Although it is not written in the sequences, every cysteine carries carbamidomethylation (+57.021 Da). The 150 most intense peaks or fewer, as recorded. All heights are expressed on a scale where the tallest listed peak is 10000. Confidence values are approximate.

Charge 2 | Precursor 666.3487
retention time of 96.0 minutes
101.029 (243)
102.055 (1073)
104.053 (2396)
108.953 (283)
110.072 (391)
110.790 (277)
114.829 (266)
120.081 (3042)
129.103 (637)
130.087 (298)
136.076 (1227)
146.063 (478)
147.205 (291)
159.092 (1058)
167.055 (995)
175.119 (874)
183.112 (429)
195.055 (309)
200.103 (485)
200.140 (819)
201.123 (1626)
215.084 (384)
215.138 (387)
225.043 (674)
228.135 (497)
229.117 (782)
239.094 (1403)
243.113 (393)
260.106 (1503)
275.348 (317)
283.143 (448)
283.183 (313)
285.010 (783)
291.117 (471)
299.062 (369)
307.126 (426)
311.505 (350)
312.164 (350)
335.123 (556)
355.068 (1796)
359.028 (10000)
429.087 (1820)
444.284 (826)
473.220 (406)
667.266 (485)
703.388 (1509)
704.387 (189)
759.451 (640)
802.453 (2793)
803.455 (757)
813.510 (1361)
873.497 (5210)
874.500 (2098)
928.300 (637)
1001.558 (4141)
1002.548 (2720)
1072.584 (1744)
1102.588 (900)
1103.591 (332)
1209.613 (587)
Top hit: GAMAGAAVCVGVLR (0.99)
Modified residues: only the fixed ones
Chemical formula: C55H98N18O16S2
Precursor error: -1.6 ppm
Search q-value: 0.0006
From protein: Cytosol aminopeptidase (loopin-1, Q7K2S9)
Residues: 309-322
Protein's organism: Drosophila melanogaster
Interpreted peaks: {"873.50": "y8", "1001.56": "y10", "802.45": "y7", "104.05": "Imm-M", "874.50": "y8 iso1", "1072.58": "y11", "703.39": "y6", "260.11": "b3", "175.12": "y1", "444.28": "y4", "803.46": "y7 iso1", "200.10": "internal AGA", "704.39": "y6 iso1"}

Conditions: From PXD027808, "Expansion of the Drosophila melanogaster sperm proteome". Sample: Drosophila melanogaster. Recorded for this sample: strain: w1118; material: sperm from seminal vesicles; time: 7 days old; medium: cornmeal medium. The peptides come from proteins digested with trypsin. The instrument used was Q Exactive.